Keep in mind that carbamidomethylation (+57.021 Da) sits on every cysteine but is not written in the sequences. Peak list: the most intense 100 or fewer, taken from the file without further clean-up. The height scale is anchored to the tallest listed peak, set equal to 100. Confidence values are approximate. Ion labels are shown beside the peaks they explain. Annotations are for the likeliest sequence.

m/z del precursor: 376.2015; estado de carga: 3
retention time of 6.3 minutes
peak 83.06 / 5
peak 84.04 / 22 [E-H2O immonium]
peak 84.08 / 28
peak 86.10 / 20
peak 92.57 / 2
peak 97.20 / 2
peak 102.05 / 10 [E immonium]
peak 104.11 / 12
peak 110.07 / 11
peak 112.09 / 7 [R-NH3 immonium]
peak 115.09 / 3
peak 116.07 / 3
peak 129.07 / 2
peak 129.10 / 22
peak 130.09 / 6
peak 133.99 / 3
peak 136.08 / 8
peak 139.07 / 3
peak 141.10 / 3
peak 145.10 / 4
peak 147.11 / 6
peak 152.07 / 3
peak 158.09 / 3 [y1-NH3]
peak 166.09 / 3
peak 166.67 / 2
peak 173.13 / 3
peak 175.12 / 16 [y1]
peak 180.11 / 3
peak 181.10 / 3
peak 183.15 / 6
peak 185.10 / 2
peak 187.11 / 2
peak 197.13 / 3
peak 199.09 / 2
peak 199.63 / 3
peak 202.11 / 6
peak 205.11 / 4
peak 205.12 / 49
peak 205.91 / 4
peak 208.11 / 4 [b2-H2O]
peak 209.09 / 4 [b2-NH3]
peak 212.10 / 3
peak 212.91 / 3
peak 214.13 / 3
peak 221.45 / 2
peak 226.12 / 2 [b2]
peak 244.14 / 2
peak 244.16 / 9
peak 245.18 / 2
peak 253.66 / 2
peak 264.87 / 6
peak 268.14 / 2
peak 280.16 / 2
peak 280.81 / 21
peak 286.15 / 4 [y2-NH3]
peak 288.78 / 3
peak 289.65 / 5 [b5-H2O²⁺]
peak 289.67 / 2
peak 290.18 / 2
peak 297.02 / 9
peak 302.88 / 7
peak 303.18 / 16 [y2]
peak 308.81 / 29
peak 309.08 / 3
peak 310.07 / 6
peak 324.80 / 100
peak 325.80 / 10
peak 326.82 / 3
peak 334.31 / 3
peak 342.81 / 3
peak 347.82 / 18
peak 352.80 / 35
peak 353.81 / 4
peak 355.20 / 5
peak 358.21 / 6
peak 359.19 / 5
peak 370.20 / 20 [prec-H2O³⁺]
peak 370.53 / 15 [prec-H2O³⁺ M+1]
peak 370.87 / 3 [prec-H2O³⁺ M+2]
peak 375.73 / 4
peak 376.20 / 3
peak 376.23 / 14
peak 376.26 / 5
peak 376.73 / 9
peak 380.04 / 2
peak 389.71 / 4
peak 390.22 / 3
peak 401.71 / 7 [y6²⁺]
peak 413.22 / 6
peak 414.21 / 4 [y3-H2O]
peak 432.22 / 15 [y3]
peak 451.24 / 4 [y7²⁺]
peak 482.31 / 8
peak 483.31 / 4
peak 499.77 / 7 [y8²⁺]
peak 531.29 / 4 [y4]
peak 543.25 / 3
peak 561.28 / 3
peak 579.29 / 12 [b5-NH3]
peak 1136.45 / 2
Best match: QPVRDVEQR - firm, 99%
PTMs: none
Molecular formula: C46H79N17O16
Monoisotopic mass: 1125.5891 Da
Explained intensity: 23%
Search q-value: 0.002
Measured neutral mass: 1125.583 Da

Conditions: The sample comes from Mus musculus. Conditions of this sample: genotype: wild type; treatment: anti-DBT antibody pull-down. Digestion enzyme: trypsin. Mass spectrometer Q Exactive, fragmentation HCD.